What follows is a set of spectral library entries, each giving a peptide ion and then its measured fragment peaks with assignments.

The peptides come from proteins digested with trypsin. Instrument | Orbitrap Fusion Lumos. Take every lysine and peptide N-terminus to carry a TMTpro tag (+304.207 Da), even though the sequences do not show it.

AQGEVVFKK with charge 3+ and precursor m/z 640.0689
226.816 261
226.832 92
230.169 194
232.176 65
252.061 38
269.087 60
274.186 129
286.114 112
305.214 133 intact tag
308.171 86
348.256 68 a1
361.182 56
376.251 158 b1
388.288 41
420.241 44
451.319 237 y1
466.240 72
494.235 84
504.310 94 b2
515.848 77 y3²⁺
565.382 44 y4²⁺
571.319 342
579.324 48
589.316 108
617.829 70
631.321 701
648.351 323
690.372 223 b4
700.360 109
707.947 66 y7²⁺
734.444 86 b8²⁺
743.448 50
767.400 176
771.978 69 y8²⁺
789.439 162 b5
799.424 145
879.036 386
881.036 564
882.039 999
888.511 142 b6
909.473 40
910.464 62
927.486 370
974.638 48
1005.483 49
1030.689 92 y3
1035.579 73 b7
1040.571 301
1117.527 58
1118.530 81
1121.541 88
1123.547 80
1129.759 62 y4
1177.624 44
1234.649 117
1259.764 39
1533.902 52
1590.935 56
1595.921 161
1599.920 150
1603.943 302
1607.955 485
1609.956 186
1635.940 44
Confidence: 99%

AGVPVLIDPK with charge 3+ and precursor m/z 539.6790
169.133 29 internal-VP-CO
197.128 47 internal-VP
199.180 46 internal-LI-CO
226.821 108
227.175 25 internal-LI
229.117 19 internal-ID
230.169 30
266.674 18
274.689 265 y2²⁺
279.682 11
301.059 15
305.214 56 intact tag
310.211 44 internal-PVL
315.200 196
332.203 15 y3²⁺
342.201 35 internal-LID
364.734 17
376.251 50 b1
388.288 27
418.297 31
433.272 174 b2
450.316 21
451.319 282 y1
504.345 137 a3
531.337 58
532.340 999 b3
547.368 43
548.372 819 y2
580.361 15
617.429 17
629.393 36 b4
645.434 29
663.398 152 y3
700.466 73 a5
727.457 33
728.461 565 b5
776.485 32 y4
813.551 21 a6
841.545 140 b6
859.365 16
889.566 11 y5
Confidence: 99%

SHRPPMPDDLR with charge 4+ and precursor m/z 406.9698
110.071 51 H immonium
175.119 100 y1
226.824 88
229.141 72 b3³⁺
251.159 63
255.488 59
261.491 518 b4³⁺
278.507 91
284.510 999
288.203 648 y2
305.214 76 intact tag
308.158 106 y5²⁺
322.197 65
328.114 92 internal-PDD
334.694 44 b3-NH3²⁺
343.207 303 b3²⁺
370.723 65
391.733 645 b4²⁺
403.230 178 y3
419.214 27
440.259 28 b5²⁺
451.321 24
461.781 173
467.782 28
491.782 391
505.780 156 b6²⁺
518.256 194 y4
529.305 19 b2
530.337 32
546.331 17
578.309 25
597.299 20 y5-H2O
598.282 31 y5-NH3
611.823 10 b8²⁺
615.309 469 y5
643.384 18
668.380 17 b3-NH3
685.408 13 b3
724.395 10
746.348 18 y6
779.438 14
821.423 18
823.424 25
825.429 15
827.440 48
855.433 15
856.438 16
Confidence: 99%

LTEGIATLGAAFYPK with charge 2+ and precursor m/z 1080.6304
226.810 57
226.826 255
230.170 57
233.186 33
243.435 18
305.215 68 intact tag
388.288 20
390.304 62 a1
393.257 24
418.298 180 b1
451.319 92 y1
486.788 33
495.793 30
496.790 19
519.348 79 b2
543.330 42
547.369 46
548.372 999 y2
580.845 49
581.346 54
620.393 35 a3
648.387 140 b3
705.408 180 b4
711.436 224 y3
711.513 26
790.497 68 a5
818.494 217 b5
858.502 84 y4
889.528 181 b6
929.536 75 y5
946.556 25
972.569 76 b7-H2O
990.576 165 b7
1000.577 30 y6
1057.597 76 y7
1058.597 93 y7 iso1
1072.125 44 p-NH3²⁺
1085.652 54 b8-H2O
1086.653 74
1103.659 68 b8
1104.663 68 b8 iso1
1160.683 69 b9
1170.684 28 y8
1171.685 46
1186.367 21
1231.721 91 b10
1271.734 24 y9
1272.727 28 y9 iso1
1302.757 99 b11
1303.759 119 b11 iso1
1342.773 31 y10
1343.768 58
1422.843 36
1449.828 64 b12
1450.828 107 b12 iso1
1513.866 27
1584.904 20
1585.902 40
1612.886 22 b13
1613.895 83
2000.124 25
2002.118 57
2005.131 26
2006.135 135
Confidence: 99%